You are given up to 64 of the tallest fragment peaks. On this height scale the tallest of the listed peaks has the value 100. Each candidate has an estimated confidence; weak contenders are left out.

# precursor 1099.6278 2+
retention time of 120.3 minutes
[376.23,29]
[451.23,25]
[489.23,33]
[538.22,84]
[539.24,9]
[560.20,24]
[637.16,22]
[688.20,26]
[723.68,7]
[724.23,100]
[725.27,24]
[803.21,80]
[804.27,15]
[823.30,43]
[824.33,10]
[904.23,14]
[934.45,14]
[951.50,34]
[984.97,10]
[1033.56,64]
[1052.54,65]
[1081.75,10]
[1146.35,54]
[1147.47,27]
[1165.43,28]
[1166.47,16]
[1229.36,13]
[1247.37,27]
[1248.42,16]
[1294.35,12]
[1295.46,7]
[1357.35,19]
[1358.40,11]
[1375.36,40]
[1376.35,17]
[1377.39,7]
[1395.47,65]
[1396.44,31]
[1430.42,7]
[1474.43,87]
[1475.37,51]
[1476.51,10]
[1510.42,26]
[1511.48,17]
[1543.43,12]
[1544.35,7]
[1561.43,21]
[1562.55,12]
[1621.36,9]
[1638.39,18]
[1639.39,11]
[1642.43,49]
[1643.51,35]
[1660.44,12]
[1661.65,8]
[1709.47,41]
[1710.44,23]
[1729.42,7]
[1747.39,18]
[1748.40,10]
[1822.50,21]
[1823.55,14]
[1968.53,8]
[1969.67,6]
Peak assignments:
451.23,y1 +K(tmtpro)
538.22,y2 +S
637.16,y3 +V
724.23,y4 +S
823.30,y5 +V
951.50,y6 +Q
1052.54,y7 +T
1165.43,y8 +L
1294.35,y9 +E
1395.47,y10 +T
1510.42,y11 +D
1709.47,y13 +AQ
376.23,b1 +(tmtpro)-A
489.23,b2 +I
560.20,b3 +A
688.20,b4 +Q
803.21,b5 +D
904.23,b6 +T
1033.56,b7 +E
1146.35,b8 +L
1247.37,b9 +T
1375.36,b10 +Q
1474.43,b11 +V
1561.43,b12 +S
1660.44,b13 +V
934.45,y6-NH3
1229.36,b9-H2O
539.24,y2 isotope
725.27,y4 isotope
804.27,b5 isotope
824.33,y5 isotope
1147.47,b8 isotope
1166.47,y8 isotope
1248.42,b9 isotope
1295.46,y9 isotope
1376.35,b10 isotope
1396.44,y10 isotope
1475.37,b11 isotope
1511.48,y11 isotope
1562.55,b12 isotope
1710.44,y13 isotope
Interpretation: (tmtpro)-AIAQDTELTQVSVSK(tmtpro)
Reliability: 99%
Lower-ranked matches: none close
Chemical formula: C83[13C]14H166N20[15N]4O32
Monoisotopic mass: 2197.2451 Da
Precursor mass error: -1.8 ppm
Observed mass: 2197.241 Da
Order not fixed by the main ion series: none

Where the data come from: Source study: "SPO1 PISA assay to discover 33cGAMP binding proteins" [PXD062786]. Source organism: Bacillus phage SPO1. Experimental condition: material: phage-infected cell lysate; extract: soluble protein after heat treatment (PISA); multiplexed conditions: buffer control, 3′3′-cGAMP 200 µM, 3′3′-cGG 200 µM; heat gradient 48–58 °C. The digestion used trypsin. Which instrument and fragmentation? Orbitrap Eclipse and CID. Fragment masses are of low resolution, good to about 0.5 m/z.